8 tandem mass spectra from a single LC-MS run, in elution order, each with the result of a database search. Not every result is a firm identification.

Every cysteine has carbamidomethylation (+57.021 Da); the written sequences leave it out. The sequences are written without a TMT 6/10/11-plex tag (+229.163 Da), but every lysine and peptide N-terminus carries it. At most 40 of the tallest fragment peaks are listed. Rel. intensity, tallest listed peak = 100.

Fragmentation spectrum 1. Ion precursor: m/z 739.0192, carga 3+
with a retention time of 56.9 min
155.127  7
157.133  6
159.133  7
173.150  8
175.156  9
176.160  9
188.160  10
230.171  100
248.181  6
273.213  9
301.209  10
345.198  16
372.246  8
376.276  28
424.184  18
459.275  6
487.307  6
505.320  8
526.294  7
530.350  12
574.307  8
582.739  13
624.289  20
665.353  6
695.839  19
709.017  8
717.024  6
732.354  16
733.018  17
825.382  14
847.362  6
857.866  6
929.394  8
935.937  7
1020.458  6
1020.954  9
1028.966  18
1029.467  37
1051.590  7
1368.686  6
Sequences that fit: no peptide assigned

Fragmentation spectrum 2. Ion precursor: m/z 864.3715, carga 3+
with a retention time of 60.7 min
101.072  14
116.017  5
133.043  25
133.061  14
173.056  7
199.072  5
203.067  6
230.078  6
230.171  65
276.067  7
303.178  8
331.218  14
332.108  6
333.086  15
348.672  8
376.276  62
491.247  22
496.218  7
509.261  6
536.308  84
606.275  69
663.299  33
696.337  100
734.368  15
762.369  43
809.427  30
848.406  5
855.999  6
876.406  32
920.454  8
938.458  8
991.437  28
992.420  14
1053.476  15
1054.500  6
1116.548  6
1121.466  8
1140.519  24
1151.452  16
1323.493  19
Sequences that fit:
1. TCN[+0.9840]GVNDCGDQSDELCCK 99%
Marked peaks:
  101.072 immonium Q
  133.043 immonium C(cam)
  173.056 int. N[+0.9840]G
  203.067 int. SD
  230.078 int. ND
  230.171 intact tag
  276.067 int. CN[+0.9840]
  331.218 b1
  332.108 int. SDE
  333.086 int. CN[+0.9840]G
  348.672 y3++
  376.276 y1
  491.247 b2
  536.308 y2
  606.275 b3
  663.299 b4
  696.337 y3
  734.368 a5
  762.369 b5
  809.427 y4
  876.406 b6
  920.454 y5-H2O
  938.458 y5
  991.437 b7
  1053.476 y6
  1140.519 y7
  1151.452 b8
  1323.493 b10

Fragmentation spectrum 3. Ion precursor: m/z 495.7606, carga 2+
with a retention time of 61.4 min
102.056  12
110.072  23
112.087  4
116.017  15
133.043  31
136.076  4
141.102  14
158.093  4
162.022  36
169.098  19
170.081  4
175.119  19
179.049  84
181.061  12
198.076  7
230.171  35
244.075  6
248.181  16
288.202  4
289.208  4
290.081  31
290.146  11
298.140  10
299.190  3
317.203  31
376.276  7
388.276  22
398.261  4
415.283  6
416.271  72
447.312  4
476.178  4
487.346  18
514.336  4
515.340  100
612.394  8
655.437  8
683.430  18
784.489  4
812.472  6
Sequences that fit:
1. SVVPAEC 99%
Marked peaks:
  102.056 immonium E
  133.043 immonium C(cam)
  141.102 int. PA-CO
  169.098 int. PA
  179.049 y1
  230.171 intact tag
  289.208 a1
  290.081 y2-H2O
  298.140 int. PAE
  317.203 b1
  388.276 a2
  398.261 b2-H2O
  416.271 b2
  476.178 y4
  487.346 a3
  515.340 b3
  612.394 b4
  655.437 a5
  683.430 b5
  812.472 b6

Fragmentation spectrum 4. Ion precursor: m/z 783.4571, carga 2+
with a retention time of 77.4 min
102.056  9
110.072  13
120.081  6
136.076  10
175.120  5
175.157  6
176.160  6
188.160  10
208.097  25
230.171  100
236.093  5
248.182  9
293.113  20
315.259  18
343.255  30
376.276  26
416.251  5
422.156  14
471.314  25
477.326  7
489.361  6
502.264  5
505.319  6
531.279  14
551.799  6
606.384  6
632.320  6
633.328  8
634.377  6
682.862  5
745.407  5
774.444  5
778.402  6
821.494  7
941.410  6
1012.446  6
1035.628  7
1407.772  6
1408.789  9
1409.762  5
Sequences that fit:
1. WDTLGSTVTK 90%
Marked peaks:
  230.171 intact tag
  376.276 y1
  416.251 b1
  477.326 y2
  531.279 b2
  632.320 b3
  745.407 b4
  774.444 prec-H2O++
  821.494 y6
  1035.628 y8

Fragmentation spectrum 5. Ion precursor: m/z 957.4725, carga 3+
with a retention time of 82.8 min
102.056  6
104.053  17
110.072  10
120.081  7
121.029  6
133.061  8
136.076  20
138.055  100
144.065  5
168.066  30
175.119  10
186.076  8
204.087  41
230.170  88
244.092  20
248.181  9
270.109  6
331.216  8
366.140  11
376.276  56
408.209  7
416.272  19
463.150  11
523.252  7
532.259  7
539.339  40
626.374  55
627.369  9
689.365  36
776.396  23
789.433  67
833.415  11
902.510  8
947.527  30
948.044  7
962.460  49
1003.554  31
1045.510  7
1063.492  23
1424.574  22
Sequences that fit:
1. SVSGESGETMDDVDQVTLYSYK selected as M+2 99%
Marked peaks:
  102.056 immonium E
  104.053 immonium M
  136.076 immonium Y
  230.170 intact tag
  244.092 int. DQ
  376.276 y1
  416.272 b2
  463.150 int. TMDD
  539.339 y2
  626.374 y3
  689.365 b5
  776.396 b6
  789.433 y4
  833.415 b7
  902.510 y5
  962.460 b8
  1003.554 y6
  1045.510 b9-H2O
  1063.492 b9

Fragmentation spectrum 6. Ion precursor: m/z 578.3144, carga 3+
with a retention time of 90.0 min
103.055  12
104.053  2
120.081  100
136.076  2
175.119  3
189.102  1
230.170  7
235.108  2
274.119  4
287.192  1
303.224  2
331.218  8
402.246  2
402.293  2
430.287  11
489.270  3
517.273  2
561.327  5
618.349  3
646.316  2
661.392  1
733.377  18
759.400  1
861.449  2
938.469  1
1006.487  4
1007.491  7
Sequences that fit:
1. VCPFAGILEN[+0.9840]GAVR 95%
Marked peaks:
  120.081 immonium F
  175.119 y1
  230.170 intact tag
  402.246 y4
  489.270 b2
  517.273 y5
  646.316 y6
  759.400 y7
  861.449 b6

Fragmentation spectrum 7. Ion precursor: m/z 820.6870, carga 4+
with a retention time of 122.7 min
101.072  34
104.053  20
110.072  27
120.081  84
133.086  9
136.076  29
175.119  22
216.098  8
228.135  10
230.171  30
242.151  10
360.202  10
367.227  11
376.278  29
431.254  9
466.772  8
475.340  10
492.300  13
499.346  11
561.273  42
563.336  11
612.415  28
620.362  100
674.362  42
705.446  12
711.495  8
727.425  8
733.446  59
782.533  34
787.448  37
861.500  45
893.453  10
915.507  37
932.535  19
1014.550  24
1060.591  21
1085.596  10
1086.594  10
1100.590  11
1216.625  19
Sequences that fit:
1. YVAGIQAQGGTNINDAM[+15.9949]LMAVQLLSNANR selected as M+1 65%
2. YVAGIQAQGGTNINDAMLM[+15.9949]AVQLLSNANR selected as M+1 15%
3. YVAGIQAQGGTN[+0.9840]INDAM[+15.9949]LMAVQLLSNANR 5%
Marked peaks, assuming the first:
  101.072 immonium Q
  104.053 immonium M
  136.076 immonium Y
  175.119 y1
  216.098 int. TN
  228.135 int. NI
  230.171 intact tag
  242.151 int. IQ
  360.202 y3
  492.300 b2
  561.273 y5
  563.336 b3
  620.362 b4
  674.362 y6
  705.446 a5
  733.446 b5
  787.448 y7
  861.500 b6
  915.507 y8
  932.535 b7
  1014.550 y9
  1060.591 b8
  1085.596 y10
  1086.594 y10 13C
  1100.590 b9-NH3
  1216.625 y11

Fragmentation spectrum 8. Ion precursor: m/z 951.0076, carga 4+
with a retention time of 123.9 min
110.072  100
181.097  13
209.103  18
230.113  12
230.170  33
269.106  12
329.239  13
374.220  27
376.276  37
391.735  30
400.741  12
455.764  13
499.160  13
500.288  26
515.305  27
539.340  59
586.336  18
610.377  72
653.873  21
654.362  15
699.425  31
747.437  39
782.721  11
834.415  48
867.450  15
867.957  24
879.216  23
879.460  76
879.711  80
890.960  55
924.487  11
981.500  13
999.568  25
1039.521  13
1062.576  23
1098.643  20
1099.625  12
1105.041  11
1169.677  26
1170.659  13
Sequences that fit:
1. VADALTQAVAHMDDLPTAM[+15.9949]SALSDLHAYKLR selected as M+2 75%
2. VADALTQAVAHMDDLPTAMSALSDLH[+15.9949]AYKLR selected as M+2 10%
3. VADALTQAVAHMDDLP[+15.9949]TAMSALSDLHAYKLR selected as M+2 5%
The doubt is over which residue is modified.
Marked peaks, assuming the first:
  110.072 immonium H
  230.170 intact tag
  329.239 b1
  499.160 int. HMDD
  515.305 b3
  586.336 b4
  653.873 b11++
  699.425 b5
  834.415 b14++
  890.960 b15++
  981.500 b17-NH3++
  999.568 b8
  1098.643 b9
  1169.677 b10

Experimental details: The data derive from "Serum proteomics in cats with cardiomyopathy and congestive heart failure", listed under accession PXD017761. Source species: Felis catus. The study looks for serum protein biomarkers of feline primary cardiomyopathy with congestive heart failure. Serum from cats with cardiomyopathy and congestive heart failure, cats with asymptomatic cardiomyopathy and healthy cats was compared by TMT-based quantitative proteomics. Each run is a TMT sixplex pool of five samples plus a pooled internal standard. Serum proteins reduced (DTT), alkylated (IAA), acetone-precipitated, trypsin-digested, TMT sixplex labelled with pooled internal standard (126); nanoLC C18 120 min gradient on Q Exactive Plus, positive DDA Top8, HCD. Recorded for this sample: material: serum. Protein digestion was performed with trypsin.